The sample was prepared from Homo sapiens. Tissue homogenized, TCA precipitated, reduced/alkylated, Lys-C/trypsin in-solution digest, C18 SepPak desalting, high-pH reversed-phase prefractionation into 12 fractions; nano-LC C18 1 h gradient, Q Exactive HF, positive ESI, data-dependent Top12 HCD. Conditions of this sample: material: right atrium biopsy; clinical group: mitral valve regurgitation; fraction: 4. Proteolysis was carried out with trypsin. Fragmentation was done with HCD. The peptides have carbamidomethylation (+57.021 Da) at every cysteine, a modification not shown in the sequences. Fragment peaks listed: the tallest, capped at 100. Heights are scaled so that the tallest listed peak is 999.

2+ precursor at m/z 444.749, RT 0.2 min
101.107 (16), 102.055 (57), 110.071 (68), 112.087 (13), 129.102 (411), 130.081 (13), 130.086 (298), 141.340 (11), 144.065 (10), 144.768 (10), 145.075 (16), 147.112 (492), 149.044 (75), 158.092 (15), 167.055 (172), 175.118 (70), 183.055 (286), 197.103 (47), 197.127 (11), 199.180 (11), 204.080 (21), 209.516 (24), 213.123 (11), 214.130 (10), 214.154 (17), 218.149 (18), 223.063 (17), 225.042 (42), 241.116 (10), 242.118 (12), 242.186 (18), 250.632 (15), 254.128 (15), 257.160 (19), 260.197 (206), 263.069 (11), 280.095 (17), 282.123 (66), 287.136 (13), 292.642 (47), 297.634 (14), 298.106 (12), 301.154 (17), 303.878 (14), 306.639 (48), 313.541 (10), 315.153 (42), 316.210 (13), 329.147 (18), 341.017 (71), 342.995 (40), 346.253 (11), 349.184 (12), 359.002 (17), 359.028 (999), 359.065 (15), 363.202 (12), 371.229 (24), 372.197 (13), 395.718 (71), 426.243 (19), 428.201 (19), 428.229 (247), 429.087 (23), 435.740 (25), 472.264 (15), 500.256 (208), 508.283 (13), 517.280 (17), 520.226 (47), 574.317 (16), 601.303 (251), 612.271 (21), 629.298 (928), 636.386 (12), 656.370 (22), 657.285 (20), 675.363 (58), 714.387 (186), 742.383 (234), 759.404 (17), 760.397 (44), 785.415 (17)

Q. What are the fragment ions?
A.
mz,ion
147.112,y1
260.197,y2
574.317,y5
675.363,y6
214.130,b2
372.197,b4
500.256,b5
250.632,b5(2+)
629.298,b6
315.153,b6(2+)
742.383,b7
129.102,y1-18
130.086,y1-17
242.186,y2-18
371.229,y3-18
197.103,b2-17
242.118,b5-17(2+)
612.271,b6-17
306.639,b6-17(2+)
472.264,a5
601.303,a6
714.387,a7
435.740,precursor-18(2+)
287.136,internal-TGQ
101.107,K immonium
102.055,E immonium
112.087,R-17 immonium

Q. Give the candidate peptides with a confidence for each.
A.
- GRTGQELK (secure)